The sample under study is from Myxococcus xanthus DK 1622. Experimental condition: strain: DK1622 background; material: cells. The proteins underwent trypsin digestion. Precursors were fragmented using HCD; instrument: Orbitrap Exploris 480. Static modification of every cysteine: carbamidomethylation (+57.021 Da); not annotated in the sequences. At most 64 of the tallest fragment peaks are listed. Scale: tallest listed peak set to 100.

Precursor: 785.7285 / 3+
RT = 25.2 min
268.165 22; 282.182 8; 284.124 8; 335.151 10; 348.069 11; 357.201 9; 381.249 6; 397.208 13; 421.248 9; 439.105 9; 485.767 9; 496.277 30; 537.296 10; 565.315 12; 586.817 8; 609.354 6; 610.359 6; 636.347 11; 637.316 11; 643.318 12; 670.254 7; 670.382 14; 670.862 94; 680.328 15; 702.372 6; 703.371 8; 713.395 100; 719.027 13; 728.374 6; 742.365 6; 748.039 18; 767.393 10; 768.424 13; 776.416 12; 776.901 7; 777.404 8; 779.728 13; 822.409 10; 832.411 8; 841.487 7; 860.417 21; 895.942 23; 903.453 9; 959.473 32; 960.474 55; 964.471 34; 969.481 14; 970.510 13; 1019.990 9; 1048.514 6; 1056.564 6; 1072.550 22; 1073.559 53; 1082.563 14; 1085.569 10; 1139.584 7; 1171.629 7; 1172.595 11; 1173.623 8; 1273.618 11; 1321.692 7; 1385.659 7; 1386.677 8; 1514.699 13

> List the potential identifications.
ISVQHAADFIGMDEKPGEALAR
Estimated probability: 99%

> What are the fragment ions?
- y7, 713.40
- y7++, 357.20
- y8 +K, 841.49
- y8++, 421.25
- y9++ +E, 485.77
- y10 +D, 1085.57
- y12 +GM, 1273.62
- y12++, 637.32
- y14++ +FI, 767.39
- y16++ +AD, 860.42
- y17++ +A, 895.94
- y18++ +H, 964.47
- y20+++ +VQ, 719.03
- y21+++ +S, 748.04
- b5, 565.32
- b6 +A, 636.35
- b8 +AD, 822.41
- b9 +F, 969.48
- b10 +I, 1082.56
- b11 +G, 1139.58
- b13 +MD, 1385.66
- b14 +E, 1514.70
- y19-NH3++, 1019.99
- b3-H2O, 282.18
- p-H2O+++, 779.73
- internal-PGE, 284.12